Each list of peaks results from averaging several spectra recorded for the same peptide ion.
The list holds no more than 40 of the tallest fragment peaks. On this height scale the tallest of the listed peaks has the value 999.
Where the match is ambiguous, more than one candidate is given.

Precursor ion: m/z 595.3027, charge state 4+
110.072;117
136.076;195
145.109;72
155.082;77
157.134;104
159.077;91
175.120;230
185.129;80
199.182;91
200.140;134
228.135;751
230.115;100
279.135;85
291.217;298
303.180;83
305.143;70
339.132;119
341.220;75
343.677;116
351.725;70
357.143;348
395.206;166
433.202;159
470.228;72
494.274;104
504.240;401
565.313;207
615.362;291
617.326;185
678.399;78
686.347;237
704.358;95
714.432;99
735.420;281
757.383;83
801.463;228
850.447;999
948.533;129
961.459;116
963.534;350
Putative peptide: (+144.10)-C(+57.02)QALSAADPGSDLFSVQALQR (99%)
Mods: an iTRAQ 4-plex tag on the N-terminus and carbamidomethylation on C1
Share of listed intensity explained: 40%
Cleavages seen: 12 of 20
Annotated peaks: tag ion at 145.109, y1 at 175.120, internal SAA at 230.115, y2 at 303.180, b1 at 305.143, internal DPGS at 357.143, b2 at 433.202, internal PGSDL at 470.228, b3 at 504.240, y5 at 615.362, b4 at 617.326, b5-H2O at 686.347, b5 at 704.358, y6 at 714.432, b6-H2O at 757.383, y7 at 801.463, y8 at 948.533, b8 at 961.459

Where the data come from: Organism(s): Plasmodium falciparum. Fragmentation = HCD.